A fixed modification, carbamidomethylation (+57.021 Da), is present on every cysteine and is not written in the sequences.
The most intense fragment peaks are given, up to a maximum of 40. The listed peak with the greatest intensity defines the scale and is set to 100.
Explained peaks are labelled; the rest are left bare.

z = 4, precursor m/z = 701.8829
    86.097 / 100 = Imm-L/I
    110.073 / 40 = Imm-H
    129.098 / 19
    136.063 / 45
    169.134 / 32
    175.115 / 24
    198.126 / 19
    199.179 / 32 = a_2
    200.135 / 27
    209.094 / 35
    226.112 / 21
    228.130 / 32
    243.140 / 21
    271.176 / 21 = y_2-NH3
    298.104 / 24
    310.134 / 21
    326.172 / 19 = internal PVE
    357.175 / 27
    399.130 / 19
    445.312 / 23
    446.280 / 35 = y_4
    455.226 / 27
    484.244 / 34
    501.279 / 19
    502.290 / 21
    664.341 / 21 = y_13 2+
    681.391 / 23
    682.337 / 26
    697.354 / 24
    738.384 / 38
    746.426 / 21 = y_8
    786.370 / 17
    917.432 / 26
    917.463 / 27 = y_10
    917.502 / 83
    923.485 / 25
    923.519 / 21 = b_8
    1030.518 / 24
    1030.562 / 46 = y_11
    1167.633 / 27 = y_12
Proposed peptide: ILNKPVEELNIITCHLGNGGSVSAIR
Certainty: 0.90
Calculated monoisotopic mass: 2803.5014 Da
Explained intensity: 35%
Precursor neutral mass: 2803.502 Da

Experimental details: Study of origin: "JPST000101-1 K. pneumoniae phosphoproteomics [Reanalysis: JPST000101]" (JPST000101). The analysed material came from Klebsiella pneumoniae. Sample conditions: extract: phosphopeptide enrichment. Protein digestion was performed with trypsin. Measured on TripleTOF 5600.